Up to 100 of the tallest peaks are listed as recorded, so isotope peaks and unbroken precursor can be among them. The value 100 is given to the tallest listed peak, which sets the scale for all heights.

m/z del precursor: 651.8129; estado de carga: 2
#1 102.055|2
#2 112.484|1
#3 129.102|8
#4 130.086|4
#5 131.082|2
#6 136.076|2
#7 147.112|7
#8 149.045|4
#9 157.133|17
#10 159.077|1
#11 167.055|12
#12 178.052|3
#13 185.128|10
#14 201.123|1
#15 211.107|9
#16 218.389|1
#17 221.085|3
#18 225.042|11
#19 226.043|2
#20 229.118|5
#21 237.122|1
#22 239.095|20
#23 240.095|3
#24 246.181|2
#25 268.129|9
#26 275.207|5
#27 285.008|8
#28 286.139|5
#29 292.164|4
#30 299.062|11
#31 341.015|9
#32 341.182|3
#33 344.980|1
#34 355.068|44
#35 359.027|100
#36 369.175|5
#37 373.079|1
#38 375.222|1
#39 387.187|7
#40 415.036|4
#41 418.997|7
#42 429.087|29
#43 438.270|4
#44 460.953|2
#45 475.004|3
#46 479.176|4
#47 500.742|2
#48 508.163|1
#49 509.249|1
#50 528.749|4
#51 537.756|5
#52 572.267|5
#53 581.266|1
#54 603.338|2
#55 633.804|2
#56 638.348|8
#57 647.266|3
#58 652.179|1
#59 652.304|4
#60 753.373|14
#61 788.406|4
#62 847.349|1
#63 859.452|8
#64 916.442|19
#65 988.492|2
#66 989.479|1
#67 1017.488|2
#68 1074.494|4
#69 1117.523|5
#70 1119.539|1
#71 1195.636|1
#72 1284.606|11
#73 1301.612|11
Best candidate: (+27.99)-LSGTYDAEYKK
Assignment confidence: 0.75
Could also be: LS(+27.99)GTYDAEYKK (0.10)
Positional isomers that this scan does not fully resolve.
Neutral mass: 1301.611 Da
Labelled peaks under the best match:
y_1	147.112
y_2	275.207
y_3	438.270
y_5	638.348
y_6	753.373
y_7	916.442
y_8	1017.488
y_8++	509.249
y_9++	537.756
y_10++	581.266
b_2	229.118
b_3	286.139
b_4	387.187
y_1-H2O	129.102
y_1-NH3	130.086
y_9-H2O++	528.749
y_10-H2O++	572.267
b_2-H2O	211.107
b_3-H2O	268.129
b_4-H2O	369.175
b_6-H2O	647.266
b_8-H2O	847.349
a_2	201.123
int YDAE	479.176
immonium E	102.055
immonium Y	136.076

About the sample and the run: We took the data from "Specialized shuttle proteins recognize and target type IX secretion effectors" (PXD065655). Sample organism: Flavobacterium johnsoniae. Recorded for this sample: strain: CJ1827 (streptomycin-resistant derivative of ATCC 17061); material: cell lysate; medium: Casitone Yeast Extract (CYE); extract: anti-GFP co-immunoprecipitation after DSSO cross-linking. Digestion of the proteins employed trypsin. The data come from Q Exactive Plus. Processing: isotope clusters collapsed and converted to charge 1; other peaks left as measured.